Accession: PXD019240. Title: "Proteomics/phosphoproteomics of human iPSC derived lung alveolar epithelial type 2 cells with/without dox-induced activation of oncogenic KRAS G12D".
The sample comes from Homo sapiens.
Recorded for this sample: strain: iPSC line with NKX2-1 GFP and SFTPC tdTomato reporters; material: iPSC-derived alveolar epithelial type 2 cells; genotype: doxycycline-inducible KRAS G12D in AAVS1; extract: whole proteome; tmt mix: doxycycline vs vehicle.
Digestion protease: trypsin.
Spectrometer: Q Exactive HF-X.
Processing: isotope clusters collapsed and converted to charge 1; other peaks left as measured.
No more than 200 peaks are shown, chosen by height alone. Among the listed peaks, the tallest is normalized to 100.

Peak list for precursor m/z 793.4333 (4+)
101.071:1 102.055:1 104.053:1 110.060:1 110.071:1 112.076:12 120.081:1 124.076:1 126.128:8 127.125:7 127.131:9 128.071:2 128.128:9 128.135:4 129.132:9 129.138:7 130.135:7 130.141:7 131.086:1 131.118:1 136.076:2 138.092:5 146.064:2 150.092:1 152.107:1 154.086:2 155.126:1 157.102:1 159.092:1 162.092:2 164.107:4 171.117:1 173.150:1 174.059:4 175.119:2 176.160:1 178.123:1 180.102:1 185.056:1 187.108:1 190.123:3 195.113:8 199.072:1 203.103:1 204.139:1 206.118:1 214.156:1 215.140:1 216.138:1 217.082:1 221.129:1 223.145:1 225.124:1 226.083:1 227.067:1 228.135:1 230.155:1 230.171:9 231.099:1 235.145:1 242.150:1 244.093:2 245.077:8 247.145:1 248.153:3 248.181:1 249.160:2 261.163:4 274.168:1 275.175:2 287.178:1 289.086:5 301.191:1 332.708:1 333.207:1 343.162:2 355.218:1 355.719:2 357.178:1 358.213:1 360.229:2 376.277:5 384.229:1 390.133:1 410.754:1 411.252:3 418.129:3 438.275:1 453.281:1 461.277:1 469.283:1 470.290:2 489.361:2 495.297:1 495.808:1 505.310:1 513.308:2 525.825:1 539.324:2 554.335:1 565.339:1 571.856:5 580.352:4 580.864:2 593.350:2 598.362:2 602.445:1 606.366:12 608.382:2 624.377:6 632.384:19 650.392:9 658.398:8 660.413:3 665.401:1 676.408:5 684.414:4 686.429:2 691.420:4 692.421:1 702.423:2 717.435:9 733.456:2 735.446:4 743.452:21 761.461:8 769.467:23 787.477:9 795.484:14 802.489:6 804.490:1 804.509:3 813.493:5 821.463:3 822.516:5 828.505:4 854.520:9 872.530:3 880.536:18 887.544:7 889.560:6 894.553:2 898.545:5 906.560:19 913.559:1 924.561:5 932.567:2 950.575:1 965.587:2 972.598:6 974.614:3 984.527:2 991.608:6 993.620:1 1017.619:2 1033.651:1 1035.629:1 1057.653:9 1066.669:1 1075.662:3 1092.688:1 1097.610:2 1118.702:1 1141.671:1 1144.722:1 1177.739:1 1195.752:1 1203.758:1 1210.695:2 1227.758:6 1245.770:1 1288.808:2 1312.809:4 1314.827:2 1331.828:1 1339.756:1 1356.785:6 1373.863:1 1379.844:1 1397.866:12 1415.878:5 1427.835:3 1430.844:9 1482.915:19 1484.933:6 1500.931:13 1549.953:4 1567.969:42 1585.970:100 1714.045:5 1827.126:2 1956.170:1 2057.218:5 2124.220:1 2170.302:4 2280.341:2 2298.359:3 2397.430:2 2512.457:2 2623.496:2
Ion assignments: imm(Q) 101.071, imm(E) 102.055, imm(M) 104.053, reporter 126.128, reporter 127.125, reporter 127.131, reporter 128.128, reporter 128.135, reporter 129.132, reporter 129.138, reporter 130.135, reporter 130.141, a(1) 146.064, b(1) 174.059, y(1) 175.119, cleaved tag 230.171, b(2) 289.086, a(3) 390.133, b(3) 418.129, y(5) 804.490, y(10)-17 1339.756, y(10) 1356.785, y(11) 1714.045, y(12) 1827.126, y(13) 1956.170, y(14) 2057.218, y(15) 2170.302, y(16)-18 2280.341, y(16) 2298.359, y(17) 2397.430, y(18) 2512.457, y(19)-17 2623.496
Call: (+42.01)-MDELQDVQLTEIK(+229.16)PLLNDK(+229.16)NGTR (confidence 0.90)
Modified residues: acetylation on the N-terminus, a TMT 6/10/11-plex tag on K13 and a TMT 6/10/11-plex tag on K19
Chemical formula: C131[13C]8H234N34[15N]2O45S
Calculated mass: 3169.7059 Da
Explained intensity: 16%
Bonds covered: 14 of 22
Protein: Protein NDRG3 (NDRG3, Q9UGV2)
Organism: Homo sapiens